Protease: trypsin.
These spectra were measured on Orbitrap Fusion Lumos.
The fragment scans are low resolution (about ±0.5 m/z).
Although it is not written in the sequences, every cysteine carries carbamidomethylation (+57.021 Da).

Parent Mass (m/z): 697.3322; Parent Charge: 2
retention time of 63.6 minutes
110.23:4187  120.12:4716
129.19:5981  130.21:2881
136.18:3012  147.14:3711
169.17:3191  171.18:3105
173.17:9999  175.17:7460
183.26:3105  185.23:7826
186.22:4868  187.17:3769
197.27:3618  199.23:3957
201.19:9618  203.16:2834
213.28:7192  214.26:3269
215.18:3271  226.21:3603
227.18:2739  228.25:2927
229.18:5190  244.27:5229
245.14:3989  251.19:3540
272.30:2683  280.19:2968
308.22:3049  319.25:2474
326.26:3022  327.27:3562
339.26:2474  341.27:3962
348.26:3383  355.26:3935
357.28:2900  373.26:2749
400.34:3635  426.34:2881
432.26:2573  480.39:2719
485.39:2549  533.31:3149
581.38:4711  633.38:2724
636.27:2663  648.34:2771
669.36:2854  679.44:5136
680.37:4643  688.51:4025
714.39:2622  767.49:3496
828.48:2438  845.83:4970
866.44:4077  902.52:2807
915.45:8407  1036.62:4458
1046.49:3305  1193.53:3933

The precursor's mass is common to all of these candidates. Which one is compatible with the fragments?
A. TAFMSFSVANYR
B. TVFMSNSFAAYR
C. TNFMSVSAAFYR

Chosen: B (TVFMSNSFAAYR).

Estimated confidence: secure, 99%
Fragment ions: 173.17: a2, 201.19: b2, 915.45: y8, 175.17: y1, 120.12: immonium F, 688.51: prec-H2O++, 1193.53: y10, 767.49: b7, 348.26: b3, 1046.49: y9, 136.18: immonium Y, 480.39: y4, 714.39: y6, 828.48: y7